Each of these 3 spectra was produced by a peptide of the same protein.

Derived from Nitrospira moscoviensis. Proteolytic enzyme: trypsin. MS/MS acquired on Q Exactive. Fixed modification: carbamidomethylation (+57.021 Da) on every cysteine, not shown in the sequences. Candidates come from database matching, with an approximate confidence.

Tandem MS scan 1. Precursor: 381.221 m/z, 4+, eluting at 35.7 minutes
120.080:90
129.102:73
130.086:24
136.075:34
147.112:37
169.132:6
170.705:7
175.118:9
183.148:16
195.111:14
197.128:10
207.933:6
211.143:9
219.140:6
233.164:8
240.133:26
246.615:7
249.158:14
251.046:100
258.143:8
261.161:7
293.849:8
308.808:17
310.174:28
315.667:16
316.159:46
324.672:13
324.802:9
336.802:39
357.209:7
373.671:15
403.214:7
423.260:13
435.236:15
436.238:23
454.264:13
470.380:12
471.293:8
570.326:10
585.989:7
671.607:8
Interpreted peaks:
147.112,y1
310.174,y2
423.260,y3
570.326,y4
258.143,b2
454.264,b4
129.102,y1-H2O
130.086,y1-NH3
240.133,b2-H2O
357.209,VKE internal
120.080,immonium F
136.075,immonium Y
First choice: KEPVKEQIFLYK (near certain)

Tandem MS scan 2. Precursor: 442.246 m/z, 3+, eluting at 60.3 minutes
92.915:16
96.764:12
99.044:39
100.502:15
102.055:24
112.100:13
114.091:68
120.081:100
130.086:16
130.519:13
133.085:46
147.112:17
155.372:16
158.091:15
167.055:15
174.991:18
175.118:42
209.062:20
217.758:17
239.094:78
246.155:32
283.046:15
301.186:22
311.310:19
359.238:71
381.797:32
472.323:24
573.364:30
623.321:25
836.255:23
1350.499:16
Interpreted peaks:
175.118,y1
246.155,y2
359.238,y3
472.323,y4
573.364,y5
623.321,b5
158.091,y1-NH3
102.055,immonium E
120.081,immonium F
First choice: KM(ox)ISFETLLAR (near certain)

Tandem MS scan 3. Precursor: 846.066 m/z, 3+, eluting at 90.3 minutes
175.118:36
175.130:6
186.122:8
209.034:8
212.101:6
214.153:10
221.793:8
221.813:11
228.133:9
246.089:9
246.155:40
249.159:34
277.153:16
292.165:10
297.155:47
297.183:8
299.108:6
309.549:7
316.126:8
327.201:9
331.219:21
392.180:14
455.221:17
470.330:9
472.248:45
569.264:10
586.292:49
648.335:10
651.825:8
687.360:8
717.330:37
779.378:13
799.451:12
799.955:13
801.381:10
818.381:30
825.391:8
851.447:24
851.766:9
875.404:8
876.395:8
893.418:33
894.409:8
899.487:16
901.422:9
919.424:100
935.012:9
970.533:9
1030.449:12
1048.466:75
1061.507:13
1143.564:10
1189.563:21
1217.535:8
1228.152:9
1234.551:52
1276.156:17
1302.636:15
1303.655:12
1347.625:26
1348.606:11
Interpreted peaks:
175.118,y1
246.155,y2
472.248,y4
586.292,y5
717.330,y6
818.381,y7
919.424,y8
1048.466,y9
1234.551,y10
1347.625,y11
292.165,b2
648.335,b6
779.378,b7
893.418,b8
1061.507,b10
1189.563,b11
1302.636,b12
651.825,b12++
455.221,y4-NH3
569.264,y5-NH3
901.422,y8-H2O
1030.449,y9-H2O
1217.535,y10-NH3
875.404,b8-H2O
876.395,b8-NH3
186.122,KG internal
212.101,NP internal
228.133,GLG internal
246.089,MN internal
297.155,PAQ internal
316.126,WE internal
First choice: YKGLGEMNPAQLWETTMNPEAR (near certain)

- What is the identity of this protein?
  DNA gyrase subunit B (gyrB, A0A0K2G792).

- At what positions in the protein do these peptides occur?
  KEPVKEQIFLYK (218-229), KMISFETLLAR (604-614), YKGLGEMNPAQLWETTMNPEAR (757-778).

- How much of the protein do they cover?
  The sequence coverage is 45 of 822 residues, equal to 5%.